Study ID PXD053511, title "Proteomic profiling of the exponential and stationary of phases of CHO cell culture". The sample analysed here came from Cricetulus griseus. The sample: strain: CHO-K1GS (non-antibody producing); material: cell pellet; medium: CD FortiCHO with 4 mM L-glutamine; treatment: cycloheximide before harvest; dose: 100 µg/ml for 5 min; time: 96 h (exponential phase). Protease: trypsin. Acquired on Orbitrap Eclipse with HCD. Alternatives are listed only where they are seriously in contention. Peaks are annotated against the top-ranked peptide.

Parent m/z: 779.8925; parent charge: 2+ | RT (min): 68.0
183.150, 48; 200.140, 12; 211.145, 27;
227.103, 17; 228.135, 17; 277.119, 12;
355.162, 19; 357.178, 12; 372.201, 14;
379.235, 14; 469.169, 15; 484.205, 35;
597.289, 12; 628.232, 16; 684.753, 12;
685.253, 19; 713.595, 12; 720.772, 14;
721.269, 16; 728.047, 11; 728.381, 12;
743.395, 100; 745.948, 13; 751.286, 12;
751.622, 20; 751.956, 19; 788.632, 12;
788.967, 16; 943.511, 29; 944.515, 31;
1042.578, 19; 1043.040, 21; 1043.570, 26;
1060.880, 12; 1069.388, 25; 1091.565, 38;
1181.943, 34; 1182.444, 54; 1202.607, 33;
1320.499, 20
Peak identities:
ion	m/z
y11	1202.607
b2 +NL	228.135
b3 +E	357.178
a2	200.140
Best hit: NLEPEWATAATEVK
Probability: 60%